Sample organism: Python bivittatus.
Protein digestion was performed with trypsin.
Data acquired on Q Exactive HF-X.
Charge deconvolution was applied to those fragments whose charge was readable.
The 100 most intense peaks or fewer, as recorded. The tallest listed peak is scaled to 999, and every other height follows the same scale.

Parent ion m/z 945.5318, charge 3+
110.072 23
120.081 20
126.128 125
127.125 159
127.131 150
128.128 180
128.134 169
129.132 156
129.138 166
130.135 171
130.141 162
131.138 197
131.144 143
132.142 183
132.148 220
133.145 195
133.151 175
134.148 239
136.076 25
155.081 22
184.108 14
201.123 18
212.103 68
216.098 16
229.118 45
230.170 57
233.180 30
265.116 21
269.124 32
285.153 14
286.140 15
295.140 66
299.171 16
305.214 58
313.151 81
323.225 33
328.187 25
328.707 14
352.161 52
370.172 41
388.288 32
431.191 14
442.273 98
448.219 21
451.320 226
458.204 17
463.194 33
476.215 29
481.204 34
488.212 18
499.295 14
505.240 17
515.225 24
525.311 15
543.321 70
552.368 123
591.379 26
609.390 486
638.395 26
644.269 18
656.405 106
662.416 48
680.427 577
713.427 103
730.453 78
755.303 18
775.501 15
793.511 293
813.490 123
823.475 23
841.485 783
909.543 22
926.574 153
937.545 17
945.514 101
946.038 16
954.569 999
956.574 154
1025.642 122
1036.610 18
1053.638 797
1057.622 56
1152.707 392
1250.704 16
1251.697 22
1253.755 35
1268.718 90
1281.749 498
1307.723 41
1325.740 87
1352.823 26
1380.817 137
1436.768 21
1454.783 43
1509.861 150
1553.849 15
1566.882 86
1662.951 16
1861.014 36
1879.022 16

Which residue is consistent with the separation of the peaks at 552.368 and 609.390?
The step is 57.022; glycine (G) has residue mass 57.021 and matches it.

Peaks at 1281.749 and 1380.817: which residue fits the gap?
The separation is 99.068, consistent with valine (V) at residue mass 99.068.

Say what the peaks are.
451.320 = y1 +K[TMTpro]; 552.368 = y2 +T; 609.390 = y3 +G; 680.427 = y4 +A; 793.511 = y5 +I; 956.574 = y6 +Y; 1057.622 = y7 +T; 1268.718 = y9 +PN; 1325.740 = y10 +G; 1454.783 = y11 +E; 1553.849 = y12 +V; 442.273 = b1 +[TMTpro]-H; 543.321 = b2 +T; 656.405 = b3 +L; 328.707 = b3^2; 713.427 = b4 +G; 841.485 = b5 +Q; 954.569 = b6 +L; 1053.638 = b7 +V; 1152.707 = b8 +V; 1281.749 = b9 +E; 1380.817 = b10 +V; 1509.861 = b11 +E; 1566.882 = b12 +G; 1879.022 = b15 +PNT; 591.379 = y3-H2O; 662.416 = y4-H2O; 775.501 = y5-H2O; 1250.704 = y9-H2O; 1251.697 = y9-NH3; 1307.723 = y10-H2O; 1436.768 = y11-H2O; 525.311 = b2-H2O; 638.395 = b3-H2O; 823.475 = b5-H2O; 937.545 = b6-NH3; 1036.610 = b7-NH3; 1861.014 = b15-H2O; 813.490 = a5; 926.574 = a6; 1025.642 = a7; 1253.755 = a9; 1352.823 = a10; 155.081 = internal GP; 184.108 = internal PN-CO; 201.123 = internal VE-CO; 212.103 = internal PN; 216.098 = internal NT; 229.118 = internal VE; 265.116 = internal TY; 269.124 = internal GPN; 286.140 = internal VEG; 295.140 = internal PNT-H2O; 299.171 = internal LGQ; 313.151 = internal PNT; 328.187 = internal VVE; 370.172 = internal GPNT; 476.215 = internal PNTY; 110.072 = imm(H); 136.076 = imm(Y); 305.214 = tag ion; 126.128 = reporter; 127.125 = reporter; 127.131 = reporter; 128.128 = reporter; 128.134 = reporter; 129.132 = reporter; 129.138 = reporter; 130.135 = reporter; 130.141 = reporter; 131.138 = reporter; 131.144 = reporter; 132.142 = reporter; 132.148 = reporter; 133.145 = reporter; 133.151 = reporter; 134.148 = reporter

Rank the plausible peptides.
{"[TMTpro]-HTLGQLVVEVEGPNTYIAGTK[TMTpro]": "99%"}

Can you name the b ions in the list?
b1, b2, b3, b4, b5, b6, b7, b8, b9, b10, b11, b12 and b15.